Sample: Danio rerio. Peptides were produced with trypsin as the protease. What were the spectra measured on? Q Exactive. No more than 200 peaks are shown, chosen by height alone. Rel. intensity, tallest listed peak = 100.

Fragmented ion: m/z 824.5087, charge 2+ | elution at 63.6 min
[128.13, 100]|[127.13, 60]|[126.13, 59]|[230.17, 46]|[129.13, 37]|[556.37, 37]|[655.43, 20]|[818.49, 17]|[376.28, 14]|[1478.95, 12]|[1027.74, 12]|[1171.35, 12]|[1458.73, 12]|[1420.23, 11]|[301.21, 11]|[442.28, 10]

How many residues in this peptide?
The peptide is 11 residues long.

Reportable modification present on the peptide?
Yes (a TMT 6/10/11-plex tag on the N-terminus and a TMT 6/10/11-plex tag on K11).

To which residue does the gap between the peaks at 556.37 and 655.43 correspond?
A gap of 99.06 fits valine (V), residue mass 99.07.

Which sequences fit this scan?
(+229.16)-AAALVYLNQVK(+229.16)
Posterior probability: 0.99

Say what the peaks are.
126.13 = tag reporter | 127.13 = tag reporter | 128.13 = tag reporter | 129.13 = tag reporter | 230.17 = whole tag | 301.21 = b1 | 376.28 = y1 | 556.37 = b4 | 655.43 = b5 | 818.49 = b6